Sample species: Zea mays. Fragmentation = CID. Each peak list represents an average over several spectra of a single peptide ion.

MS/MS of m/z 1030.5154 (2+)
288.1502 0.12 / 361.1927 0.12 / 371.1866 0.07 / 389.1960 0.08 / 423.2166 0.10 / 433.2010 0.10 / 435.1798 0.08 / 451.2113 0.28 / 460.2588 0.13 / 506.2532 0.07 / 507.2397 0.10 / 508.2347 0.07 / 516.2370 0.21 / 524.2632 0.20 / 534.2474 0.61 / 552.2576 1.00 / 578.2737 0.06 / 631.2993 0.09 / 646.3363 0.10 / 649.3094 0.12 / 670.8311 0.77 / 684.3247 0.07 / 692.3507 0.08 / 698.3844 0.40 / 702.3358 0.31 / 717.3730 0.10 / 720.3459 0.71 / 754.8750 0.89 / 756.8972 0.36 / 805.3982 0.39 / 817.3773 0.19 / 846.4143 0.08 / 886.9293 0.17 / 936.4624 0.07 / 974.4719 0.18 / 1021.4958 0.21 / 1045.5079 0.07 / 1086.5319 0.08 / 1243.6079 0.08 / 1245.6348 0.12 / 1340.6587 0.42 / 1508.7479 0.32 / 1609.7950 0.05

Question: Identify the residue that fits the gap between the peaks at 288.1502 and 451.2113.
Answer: The gap is 163.0611, which matches tyrosine (Y), residue mass 163.0633.

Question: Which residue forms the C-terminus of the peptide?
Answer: Arginine, R.

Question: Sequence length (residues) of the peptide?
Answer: 19 residues in total.

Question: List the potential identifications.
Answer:
1) STVYTPAPPTAGAEAWVWR - secure, 99%

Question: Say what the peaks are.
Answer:
- 288.1502: b3
- 361.1927: y2
- 423.2166: a4
- 433.2010: b4-H2O
- 451.2113: b4
- 460.2588: y3
- 524.2632: a5
- 534.2474: b5-H2O
- 552.2576: b5
- 631.2993: b6-H2O
- 646.3363: y4
- 649.3094: b6
- 670.8311: y12++
- 692.3507: a7
- 702.3358: b7-H2O
- 717.3730: y5
- 720.3459: b7
- 754.8750: y14++
- 805.3982: y15++
- 846.4143: y6
- 886.9293: y16++
- 936.4624: y17++
- 974.4719: y8
- 1021.4958: p-H2O++
- 1045.5079: y9
- 1086.5319: b11
- 1243.6079: y11
- 1340.6587: y12
- 1508.7479: y14
- 1609.7950: y15

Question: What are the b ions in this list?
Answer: b3, b4, b5, b6, b7 and b11.

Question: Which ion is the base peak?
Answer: The signal at m/z 552.2576 corresponds to b5, namely the first 5 residues (STVYT), charge 1+.

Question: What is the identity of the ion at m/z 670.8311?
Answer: That's y12++ at m/z 670.8311, in other words the last 12 residues (PPTAGAEAWVWR), charge 2+.